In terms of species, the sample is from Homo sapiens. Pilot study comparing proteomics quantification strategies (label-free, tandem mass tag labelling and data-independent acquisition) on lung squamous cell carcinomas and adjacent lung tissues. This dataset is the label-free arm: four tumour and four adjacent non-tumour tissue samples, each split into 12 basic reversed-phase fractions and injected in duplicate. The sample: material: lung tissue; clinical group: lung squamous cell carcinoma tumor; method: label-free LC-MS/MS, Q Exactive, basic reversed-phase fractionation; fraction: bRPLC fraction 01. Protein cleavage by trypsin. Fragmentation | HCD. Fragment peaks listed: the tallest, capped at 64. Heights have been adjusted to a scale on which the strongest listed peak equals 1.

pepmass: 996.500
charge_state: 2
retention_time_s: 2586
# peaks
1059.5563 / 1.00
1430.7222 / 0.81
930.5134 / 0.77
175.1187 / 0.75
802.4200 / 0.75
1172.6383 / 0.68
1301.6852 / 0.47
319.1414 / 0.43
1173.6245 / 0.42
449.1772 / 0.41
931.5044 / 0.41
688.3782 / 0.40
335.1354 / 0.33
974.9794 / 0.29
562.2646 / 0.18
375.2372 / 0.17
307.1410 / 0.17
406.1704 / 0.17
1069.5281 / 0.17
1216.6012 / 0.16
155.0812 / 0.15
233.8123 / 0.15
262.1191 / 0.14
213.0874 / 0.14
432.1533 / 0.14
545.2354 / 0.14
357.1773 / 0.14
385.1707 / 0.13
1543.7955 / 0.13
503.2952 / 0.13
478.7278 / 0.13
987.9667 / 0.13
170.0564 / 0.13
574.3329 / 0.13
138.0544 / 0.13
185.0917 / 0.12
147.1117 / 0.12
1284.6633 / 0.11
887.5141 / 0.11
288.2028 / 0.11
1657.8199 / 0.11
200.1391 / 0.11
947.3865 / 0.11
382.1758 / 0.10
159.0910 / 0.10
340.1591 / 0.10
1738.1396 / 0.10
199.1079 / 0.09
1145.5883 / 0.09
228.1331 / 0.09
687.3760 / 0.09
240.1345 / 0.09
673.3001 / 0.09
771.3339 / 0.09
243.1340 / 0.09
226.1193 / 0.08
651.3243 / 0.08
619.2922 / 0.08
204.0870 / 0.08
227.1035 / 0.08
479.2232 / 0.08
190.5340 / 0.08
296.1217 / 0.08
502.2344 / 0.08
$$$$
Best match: (+43.01)-SGFNLEELEKNNAQSIR
Confidence: 90%
Calculated mass: 1990.9708 Da | Share of listed intensity explained: 67% | Backbone bonds with an ion: 14 of 16 | Order taken from the database: S1-F3
Annotated peaks: y1 175.1187 | y2 288.2028 | y3 375.2372 | y4 503.2952 | y5 574.3329 | y6 688.3782 | y7 802.4200 | y8 930.5134 | y9 1059.5563 | y10 1172.6383 | y11 1301.6852 | y12 1430.7222 | y13 1543.7955 | b3 335.1354 | b4 449.1772 | b5 562.2646 | y11-NH3 1284.6633 | b2-H2O 170.0564 | b4-NH3 432.1533 | b5-NH3 545.2354 | b6-H2O 673.3001 | a3 307.1410 | parent-NH3^2 987.9667 | int NL-CO 200.1391 | int NL 228.1331 | int LE 243.1340 | int FN 262.1191 | int GFN 319.1414 | int NLE 357.1773